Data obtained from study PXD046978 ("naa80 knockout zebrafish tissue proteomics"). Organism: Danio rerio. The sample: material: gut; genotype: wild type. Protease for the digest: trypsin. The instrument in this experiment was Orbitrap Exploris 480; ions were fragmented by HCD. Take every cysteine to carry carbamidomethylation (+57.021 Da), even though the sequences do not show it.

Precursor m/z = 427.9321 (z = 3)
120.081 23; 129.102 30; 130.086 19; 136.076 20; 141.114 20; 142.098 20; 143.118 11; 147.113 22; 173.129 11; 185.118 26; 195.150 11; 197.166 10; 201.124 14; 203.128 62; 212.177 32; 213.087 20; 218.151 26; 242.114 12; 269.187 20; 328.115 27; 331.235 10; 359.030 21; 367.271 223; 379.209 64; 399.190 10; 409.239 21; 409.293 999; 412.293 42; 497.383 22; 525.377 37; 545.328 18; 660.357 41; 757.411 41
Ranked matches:
1) KLIGIPDDVIAK (0.99)
Modifications: none
Formula: C59H104N14O17
Monoisotopic mass: 1280.7704 Da
Intensity explained: 19%
Bond coverage: 7 of 11
Protein: Gastrotropin (fabp6, Q6IMW5)
Location: 20-31
Measured neutral mass: 1280.774 Da
Order not shown by the fragments: K1-G4, D8-V9
Ion assignments:
120.081 23 [?]; 129.102 30 [y1-H2O]; 130.086 19 [y1-NH3]; 136.076 20 [?]; 141.114 20 [?]; 142.098 20 [?]; 143.118 11 [?]; 147.113 22 [y1]; 173.129 11 [?]; 185.118 26 [?]; 195.150 11 [?]; 197.166 10 [?]; 201.124 14 [y2-NH3]; 203.128 62 [?]; 212.177 32 [?]; 213.087 20 [?]; 218.151 26 [y2]; 242.114 12 [?]; 269.187 20 [?]; 328.115 27 [?]; 331.235 10 [y3]; 359.030 21 [?]; 367.271 223 [?]; 379.209 64 [y7²⁺]; 399.190 10 [?]; 409.239 21 [?]; 409.293 999 [?]; 412.293 42 [b4]; 497.383 22 [a5]; 525.377 37 [b5]; 545.328 18 [y5]; 660.357 41 [y6]; 757.411 41 [y7]